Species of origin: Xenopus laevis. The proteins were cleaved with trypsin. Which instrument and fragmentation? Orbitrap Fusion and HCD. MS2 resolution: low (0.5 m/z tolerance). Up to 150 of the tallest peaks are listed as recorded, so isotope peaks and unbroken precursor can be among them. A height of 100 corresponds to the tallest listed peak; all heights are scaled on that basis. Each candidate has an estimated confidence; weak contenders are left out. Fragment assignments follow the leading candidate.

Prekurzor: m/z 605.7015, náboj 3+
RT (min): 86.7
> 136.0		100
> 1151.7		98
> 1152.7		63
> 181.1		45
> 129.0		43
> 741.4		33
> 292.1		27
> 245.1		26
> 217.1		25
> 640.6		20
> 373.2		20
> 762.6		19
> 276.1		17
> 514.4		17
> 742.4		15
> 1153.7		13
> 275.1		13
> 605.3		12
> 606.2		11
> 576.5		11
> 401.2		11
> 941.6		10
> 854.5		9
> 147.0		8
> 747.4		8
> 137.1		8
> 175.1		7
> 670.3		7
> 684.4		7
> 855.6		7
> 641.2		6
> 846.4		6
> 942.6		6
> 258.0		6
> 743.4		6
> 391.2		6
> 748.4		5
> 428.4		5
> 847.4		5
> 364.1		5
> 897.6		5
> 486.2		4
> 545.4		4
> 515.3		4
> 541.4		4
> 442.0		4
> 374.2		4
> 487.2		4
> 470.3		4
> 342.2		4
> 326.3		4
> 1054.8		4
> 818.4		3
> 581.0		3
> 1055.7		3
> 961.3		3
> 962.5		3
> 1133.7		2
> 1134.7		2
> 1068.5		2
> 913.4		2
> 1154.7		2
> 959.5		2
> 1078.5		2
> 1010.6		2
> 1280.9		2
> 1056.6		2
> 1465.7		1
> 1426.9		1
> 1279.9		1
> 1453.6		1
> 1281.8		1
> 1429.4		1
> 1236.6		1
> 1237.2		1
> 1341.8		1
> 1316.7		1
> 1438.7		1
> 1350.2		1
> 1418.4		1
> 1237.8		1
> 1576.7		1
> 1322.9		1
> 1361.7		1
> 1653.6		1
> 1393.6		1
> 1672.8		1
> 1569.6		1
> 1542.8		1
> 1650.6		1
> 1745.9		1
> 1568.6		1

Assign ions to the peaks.
175.1,y1 +R
401.2,y3 +IL
514.4,y4 +I
684.4,y6 +GI
741.4,y7 +G
854.5,y8 +I
941.6,y9 +S
1054.8,y10 +L
1151.7,y11 +P
576.5,y11²⁺
640.6,y12²⁺ +K
1426.9,y13 +F
762.6,y14²⁺ +P
292.1,b2 +YQ
961.3,b8
1133.7,y11-H2O
275.1,b2-NH3
846.4,a7
136.0,imm Y
515.3,y4 iso1
742.4,y7 iso1
942.6,y9 iso1
1055.7,y10 iso1
1152.7,y11 iso1

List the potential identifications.
  YQPFKPLSIGGIIILR: 99%

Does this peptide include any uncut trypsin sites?
Zero missed sites.